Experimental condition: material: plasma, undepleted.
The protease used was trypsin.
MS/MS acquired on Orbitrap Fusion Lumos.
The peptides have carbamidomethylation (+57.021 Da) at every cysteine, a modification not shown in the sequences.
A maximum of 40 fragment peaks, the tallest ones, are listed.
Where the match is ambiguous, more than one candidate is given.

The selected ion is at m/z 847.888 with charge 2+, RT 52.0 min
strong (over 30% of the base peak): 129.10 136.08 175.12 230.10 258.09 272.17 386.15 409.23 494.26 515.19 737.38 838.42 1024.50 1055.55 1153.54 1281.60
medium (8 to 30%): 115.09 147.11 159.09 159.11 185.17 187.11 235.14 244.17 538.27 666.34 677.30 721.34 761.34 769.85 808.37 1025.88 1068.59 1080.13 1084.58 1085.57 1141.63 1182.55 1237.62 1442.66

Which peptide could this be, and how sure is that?
1) GVPCQEWTAQEPHR, probability 99%

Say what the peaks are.
ion	m/z
y1	175.12
y3	409.23
y4	538.27
y5	666.34
y6	737.38
y7	838.42
y8	1024.50
y9	1153.54
y10	1281.60
y12 2+	769.85
y12-NH3 2+	761.34
a2	129.10
int. PC-CO	230.10
int. PC	258.09
int. PCQ	386.15
int. PCQE	515.19
imm(W)	159.09

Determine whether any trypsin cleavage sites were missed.
None were missed.

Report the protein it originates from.
Plasminogen (PLG, A0A6J2DWR4), residues 501 to 514.

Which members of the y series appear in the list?
y1, y3, y4, y5, y6, y7, y8, y9, y10 and y12.